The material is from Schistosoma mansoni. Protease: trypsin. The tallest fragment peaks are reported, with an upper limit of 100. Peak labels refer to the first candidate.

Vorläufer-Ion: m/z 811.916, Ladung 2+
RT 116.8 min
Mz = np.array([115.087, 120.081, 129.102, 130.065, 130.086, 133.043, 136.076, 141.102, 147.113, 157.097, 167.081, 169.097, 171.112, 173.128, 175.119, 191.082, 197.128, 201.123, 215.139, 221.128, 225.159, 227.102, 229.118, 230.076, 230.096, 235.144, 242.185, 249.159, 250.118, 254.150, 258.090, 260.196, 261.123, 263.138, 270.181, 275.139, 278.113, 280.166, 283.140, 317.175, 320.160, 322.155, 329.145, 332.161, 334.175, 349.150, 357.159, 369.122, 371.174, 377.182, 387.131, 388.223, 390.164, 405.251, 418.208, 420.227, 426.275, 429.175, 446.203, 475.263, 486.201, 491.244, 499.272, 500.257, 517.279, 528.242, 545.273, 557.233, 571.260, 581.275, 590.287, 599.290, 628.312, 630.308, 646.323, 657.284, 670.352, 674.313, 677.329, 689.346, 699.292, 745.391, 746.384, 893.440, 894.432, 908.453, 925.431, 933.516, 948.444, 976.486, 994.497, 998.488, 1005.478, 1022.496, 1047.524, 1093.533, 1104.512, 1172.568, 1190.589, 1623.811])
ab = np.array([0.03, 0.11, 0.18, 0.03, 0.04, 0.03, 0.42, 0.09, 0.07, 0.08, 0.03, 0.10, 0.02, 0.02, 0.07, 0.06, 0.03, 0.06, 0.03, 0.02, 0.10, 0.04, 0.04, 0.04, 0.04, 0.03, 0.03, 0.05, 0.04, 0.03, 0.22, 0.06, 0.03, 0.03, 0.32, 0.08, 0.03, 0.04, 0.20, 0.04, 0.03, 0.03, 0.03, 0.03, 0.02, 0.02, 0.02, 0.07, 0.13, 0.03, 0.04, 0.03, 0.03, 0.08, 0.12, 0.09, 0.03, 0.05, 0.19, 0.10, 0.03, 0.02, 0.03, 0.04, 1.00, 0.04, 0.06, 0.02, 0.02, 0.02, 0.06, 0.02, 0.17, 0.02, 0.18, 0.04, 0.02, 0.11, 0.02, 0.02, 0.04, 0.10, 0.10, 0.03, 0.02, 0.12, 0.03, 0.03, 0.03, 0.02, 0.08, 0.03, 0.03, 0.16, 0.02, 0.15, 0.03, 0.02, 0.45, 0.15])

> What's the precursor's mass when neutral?
The m/z less the proton mass (1.00728), all multiplied by 2, is 1621.817 Da.

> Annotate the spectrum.
147.113,y1 +K
260.196,y2 +L
420.227,y3 +C[Carbamidomethyl]
517.279,y4 +P
646.323,y5 +E
745.391,y6 +V
908.453,y7 +Y
1022.496,y8 +N
1093.533,y9 +A
1190.589,y10 +P
677.329,y11++ +Y
157.097,b2 +VG
270.181,b3 +L
130.086,y1-NH3
499.272,y4-H2O
500.257,y4-NH3
628.312,y5-H2O
1005.478,y8-NH3
1172.568,y10-H2O
129.102,a2
242.185,a3
141.102,internal PA-CO
169.097,internal PA
171.112,internal GL
201.123,internal VE-CO
227.102,internal EP
229.118,internal VE
230.096,internal PC[Carbamidomethyl]-CO
235.144,internal YV-CO
250.118,internal NY-CO
258.090,internal PC[Carbamidomethyl]
261.123,internal YP
263.138,internal YV
278.113,internal NY
283.140,internal PAN
332.161,internal YPA
334.175,internal GLY
349.150,internal ANY
369.122,internal EPC[Carbamidomethyl]-H2O
371.174,internal PC[Carbamidomethyl]L
377.182,internal NYV
387.131,internal EPC[Carbamidomethyl]
446.203,internal YPAN
486.201,internal VEPC[Carbamidomethyl]
545.273,internal PANYV
674.313,internal PANYVE
133.043,imm. C(cam)
136.076,imm. Y

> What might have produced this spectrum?
VGLYPANYVEPC[Carbamidomethyl]LK
ID confidence: near certain, 99%

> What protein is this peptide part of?
Putative membrane traffic protein (G4V9S3), residues 482 to 495.

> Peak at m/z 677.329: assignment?
m/z 677.329 is y11++: the last 11 residues (YPANYVEPCLK), charge 2+.

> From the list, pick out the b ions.
b2 and b3.

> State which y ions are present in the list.
y1, y2, y3, y4, y5, y6, y7, y8, y9, y10 and y11.